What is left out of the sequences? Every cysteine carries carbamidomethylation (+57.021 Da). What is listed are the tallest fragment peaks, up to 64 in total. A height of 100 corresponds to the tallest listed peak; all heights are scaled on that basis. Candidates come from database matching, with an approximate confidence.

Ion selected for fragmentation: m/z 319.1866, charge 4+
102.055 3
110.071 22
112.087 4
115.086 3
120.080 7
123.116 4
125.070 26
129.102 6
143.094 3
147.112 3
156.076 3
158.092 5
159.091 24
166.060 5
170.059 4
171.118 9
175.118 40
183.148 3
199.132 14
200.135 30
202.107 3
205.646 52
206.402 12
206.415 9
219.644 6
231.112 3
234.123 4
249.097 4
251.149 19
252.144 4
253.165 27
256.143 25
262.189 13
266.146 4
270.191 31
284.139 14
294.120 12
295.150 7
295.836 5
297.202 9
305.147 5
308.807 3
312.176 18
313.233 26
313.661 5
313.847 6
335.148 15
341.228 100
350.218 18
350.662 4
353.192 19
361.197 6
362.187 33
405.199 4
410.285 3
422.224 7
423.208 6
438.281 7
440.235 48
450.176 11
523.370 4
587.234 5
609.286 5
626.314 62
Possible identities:
1) LRAPLPWQHR: 0.99
Precursor mass error: -2.4 ppm
Intensity explained: 60%
Backbone bonds with an ion: 8 of 9
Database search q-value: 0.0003
Order not shown by the fragments: L1-R2
Interpreted peaks: 110.071 [immonium H]; 112.087 [immonium R-NH3]; 158.092 [y1-NH3]; 159.091 [immonium W]; 171.118 [b3 2+]; 175.118 [y1]; 219.644 [b4 2+]; 253.165 [b2-NH3]; 256.143 [internal PW-CO]; 270.191 [b2]; 284.139 [internal PW]; 295.150 [y2-NH3]; 305.147 [y4-NH3 2+]; 312.176 [y2]; 313.233 [a3]; 313.661 [y4 2+]; 341.228 [b3]; 362.187 [y5 2+]; 410.285 [a4]; 422.224 [y3-H2O]; 423.208 [y3-NH3]; 438.281 [b4]; 440.235 [y3]; 609.286 [y4-NH3]; 626.314 [y4]

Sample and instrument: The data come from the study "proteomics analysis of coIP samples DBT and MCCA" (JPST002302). Derived from Mus musculus. Co-immunoprecipitation proteomics from mouse hearts to examine interaction partners of BCKDH complex component DBT and of MCCA in wild type versus mitolnc-deficient mice. Specific antibody pull-downs are compared with IgG control pull-downs, with three biological replicates per group, each analysed as several runs. Heart lysates in RIPA buffer immunoprecipitated with anti-DBT, anti-MCCA or IgG on protein G beads; tryptic peptides analysed label-free by nanoLC C18 on Q Exactive HF, positive ESI, data-dependent acquisition. Sample details: genotype: wild type; treatment: anti-DBT antibody pull-down. Digestion enzyme: trypsin. The method of fragmentation was HCD.